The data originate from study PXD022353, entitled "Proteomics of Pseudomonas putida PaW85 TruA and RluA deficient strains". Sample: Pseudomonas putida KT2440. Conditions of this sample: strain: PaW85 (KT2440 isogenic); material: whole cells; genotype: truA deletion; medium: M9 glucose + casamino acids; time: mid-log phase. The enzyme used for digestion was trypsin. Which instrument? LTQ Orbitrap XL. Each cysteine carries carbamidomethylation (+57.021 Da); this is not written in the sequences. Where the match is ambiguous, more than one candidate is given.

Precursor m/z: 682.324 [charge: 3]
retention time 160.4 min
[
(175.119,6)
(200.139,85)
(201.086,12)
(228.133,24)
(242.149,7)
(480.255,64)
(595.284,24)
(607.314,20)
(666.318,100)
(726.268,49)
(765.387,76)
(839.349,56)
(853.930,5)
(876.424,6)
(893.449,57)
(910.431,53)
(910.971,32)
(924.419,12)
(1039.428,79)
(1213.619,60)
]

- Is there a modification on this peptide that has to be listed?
  Modifications to report: none.

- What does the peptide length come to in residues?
  Number of residues: 19.

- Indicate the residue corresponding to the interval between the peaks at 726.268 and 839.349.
  They sit 113.081 apart, and that matches leucine or isoleucine (L/I) (residue mass 113.084).

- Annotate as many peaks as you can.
  y1 = 175.119, int QV-CO = 200.139, int AE = 201.086, int QV = 228.133, int LQ = 242.149, y4 = 480.255, y5 = 595.284, y6 = 666.318, b7 = 726.268, y7 = 765.387, b8 = 839.349, y8-NH3 = 876.424, y8 = 893.449, y17-NH3^2+ = 910.431, b10 = 1039.428

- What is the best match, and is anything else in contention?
  AHASDDELAELQVADFGTR
Chance of being right: 0.99
Lower-ranked matches: none close

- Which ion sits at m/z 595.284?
  mz=595.284; ion=y5; description=the last 5 residues (DFGTR), charge 1+